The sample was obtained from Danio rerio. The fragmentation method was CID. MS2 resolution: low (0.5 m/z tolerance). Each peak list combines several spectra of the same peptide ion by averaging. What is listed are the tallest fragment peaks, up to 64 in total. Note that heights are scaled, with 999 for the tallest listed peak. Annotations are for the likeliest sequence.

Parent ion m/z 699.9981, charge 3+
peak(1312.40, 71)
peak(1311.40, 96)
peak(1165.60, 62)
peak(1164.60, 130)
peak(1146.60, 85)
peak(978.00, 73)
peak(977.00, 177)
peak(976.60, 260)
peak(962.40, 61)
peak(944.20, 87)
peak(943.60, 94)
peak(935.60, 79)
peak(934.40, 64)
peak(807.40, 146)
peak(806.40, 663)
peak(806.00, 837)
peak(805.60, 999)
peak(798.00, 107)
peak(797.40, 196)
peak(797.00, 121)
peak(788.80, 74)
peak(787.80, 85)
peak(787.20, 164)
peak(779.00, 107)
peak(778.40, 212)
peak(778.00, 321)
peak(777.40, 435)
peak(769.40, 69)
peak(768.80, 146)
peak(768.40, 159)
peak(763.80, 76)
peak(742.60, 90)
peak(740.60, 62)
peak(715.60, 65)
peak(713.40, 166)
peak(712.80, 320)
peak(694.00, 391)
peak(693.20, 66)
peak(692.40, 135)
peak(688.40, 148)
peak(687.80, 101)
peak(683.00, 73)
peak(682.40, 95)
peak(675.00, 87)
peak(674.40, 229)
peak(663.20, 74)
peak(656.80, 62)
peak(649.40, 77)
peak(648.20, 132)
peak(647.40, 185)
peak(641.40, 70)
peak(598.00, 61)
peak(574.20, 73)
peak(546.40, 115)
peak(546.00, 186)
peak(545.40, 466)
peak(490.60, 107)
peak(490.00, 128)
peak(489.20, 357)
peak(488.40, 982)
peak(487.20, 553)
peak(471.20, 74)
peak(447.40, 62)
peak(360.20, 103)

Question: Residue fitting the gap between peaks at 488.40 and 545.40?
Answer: Between the peaks lies a gap of 57.00, matching glycine (G), for which the residue mass is 57.02.

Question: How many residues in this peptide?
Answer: A total of 19 residues.

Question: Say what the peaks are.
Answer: y4+ (488.40), y4+ isotope (489.20), y5+ (545.40), b12-H2O++ (647.40), y6+ (674.40), b7+ (688.40), precursor-H2O+++ (694.00), b13++ (712.80), b14-H2O++ (768.40), b14++ (777.40), b15-H2O++ (797.00), b15++ (806.00), y17++ (943.60), b9+ (962.40), b18++ (976.60), b11+ (1164.60), b11+ isotope (1165.60)

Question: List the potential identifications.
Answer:
1. LVTGSDDNC(cam)TTFLEGPPFK: almost certain

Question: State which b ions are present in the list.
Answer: b7, b9, b11, b13, b14, b15 and b18.

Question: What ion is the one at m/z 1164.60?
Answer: m/z 1164.60 = b11+; the first 11 residues (LVTGSDDNCTT), charge 1+.

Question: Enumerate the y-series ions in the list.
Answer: y4, y5, y6 and y17.